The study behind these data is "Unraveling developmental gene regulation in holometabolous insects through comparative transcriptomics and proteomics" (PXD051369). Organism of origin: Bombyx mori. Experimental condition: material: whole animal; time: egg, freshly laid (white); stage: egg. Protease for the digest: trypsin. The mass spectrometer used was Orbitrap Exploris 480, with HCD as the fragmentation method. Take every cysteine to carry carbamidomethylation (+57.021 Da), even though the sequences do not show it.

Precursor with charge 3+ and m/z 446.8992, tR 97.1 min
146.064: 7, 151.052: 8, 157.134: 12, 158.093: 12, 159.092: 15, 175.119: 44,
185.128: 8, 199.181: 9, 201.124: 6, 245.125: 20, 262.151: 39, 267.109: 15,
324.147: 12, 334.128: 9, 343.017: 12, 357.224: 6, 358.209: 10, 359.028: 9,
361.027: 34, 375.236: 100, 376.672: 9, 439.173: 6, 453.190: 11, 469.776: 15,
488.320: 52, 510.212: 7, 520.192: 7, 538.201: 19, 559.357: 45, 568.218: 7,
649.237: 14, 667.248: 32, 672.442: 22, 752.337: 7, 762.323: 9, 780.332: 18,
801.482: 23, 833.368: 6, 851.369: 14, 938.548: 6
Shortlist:
- [+43.0058]-GNWHELAILSR (0.85)
Chemical formula: C59H91N19O17
Error: -6.2 ppm
Matched intensity: 67%
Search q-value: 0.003
Stretches of unproven order: G1-W3
Peaks accounted for:
375.24 → y3
488.32 → y4
559.36 → y5
175.12 → y1
262.15 → y2
801.48 → y7
672.44 → y6
245.13 → y2-NH3
267.11 → int HE
159.09 → imm(W)
469.78 → y8 2+
157.13 → int LA-CO
158.09 → y1-NH3
324.15 → int WH
453.19 → int WHE
358.21 → y3-NH3
185.13 → int LA
833.37 → b7-H2O
938.55 → y8
357.22 → y3-H2O
201.12 → int LS